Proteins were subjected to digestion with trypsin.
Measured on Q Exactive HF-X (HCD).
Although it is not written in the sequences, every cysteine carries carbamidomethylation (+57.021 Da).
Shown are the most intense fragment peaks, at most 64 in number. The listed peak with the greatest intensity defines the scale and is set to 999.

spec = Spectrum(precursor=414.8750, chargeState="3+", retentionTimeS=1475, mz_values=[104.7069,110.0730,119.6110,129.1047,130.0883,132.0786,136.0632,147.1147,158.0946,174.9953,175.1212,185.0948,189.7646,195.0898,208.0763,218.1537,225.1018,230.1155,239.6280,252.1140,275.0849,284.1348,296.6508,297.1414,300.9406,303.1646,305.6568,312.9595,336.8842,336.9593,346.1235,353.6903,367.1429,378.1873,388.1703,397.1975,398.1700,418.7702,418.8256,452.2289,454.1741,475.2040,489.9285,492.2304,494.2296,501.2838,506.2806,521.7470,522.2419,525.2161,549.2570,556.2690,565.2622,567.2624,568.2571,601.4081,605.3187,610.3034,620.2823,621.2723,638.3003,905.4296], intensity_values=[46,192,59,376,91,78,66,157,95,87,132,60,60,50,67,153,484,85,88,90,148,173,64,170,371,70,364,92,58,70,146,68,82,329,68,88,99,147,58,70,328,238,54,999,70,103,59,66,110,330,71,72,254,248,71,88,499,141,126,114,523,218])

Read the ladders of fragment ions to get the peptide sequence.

Precursor (3+) at m/z 414.8750: neutral mass 1241.603 Da.

y fragments, read from the C-terminus, starting with one water and one proton (19.018):
y1 147.1147: +128.0969 = K
y2 218.1537: +71.0390 = A
y3 378.1873: +160.0336 = C(+57.02)
y4 492.2304: +114.0431 = N
y5 605.3187: +113.0883 = L/I
y ion 905.4296: +300.1109 = a gap that fits H + Y, or N + W (order open)
Step from the final y ion to the whole peptide (MH+): 337.18 = a gap, not read here

b ions, from the N-terminus, starting at a proton (1.007):
b ion 452.2289: +451.2216 = a gap, not read here
b ion 567.2624: +115.0335 = D
b ion 638.3003: +71.0379 = A

Joining the ladders at b 452.2289 and y 905.4296: 114.04 = N

Reading, N- to C-terminus: (337.18 Da)NDALNCAK (unresolved stretches are given as masses). Each L may be isoleucine.

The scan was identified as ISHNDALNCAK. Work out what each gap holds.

Gap 337.18 -> ISH (337.175)
Total: 1241.582 Da calculated, 1241.603 Da from the precursor.

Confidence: 0.99
Marked peaks: 110.07 = imm H | 129.10 = y1-H2O | 130.09 = y1-NH3 | 147.11 = y1 | 218.15 = y2 | 225.10 = internal SH | 252.11 = internal HN | 275.08 = internal NC | 284.13 = b5^2 | 303.16 = y5^2 | 346.12 = internal NCA | 367.14 = internal HND | 378.19 = y3 | 388.17 = internal LNC | 452.23 = b4 | 454.17 = internal SHND | 475.20 = y4-NH3 | 492.23 = y4 | 521.75 = y9^2 | 565.26 = y10^2 | 567.26 = b5 | 605.32 = y5 | 610.30 = a6 | 621.27 = b6-NH3 | 638.30 = b6 | 905.43 = y8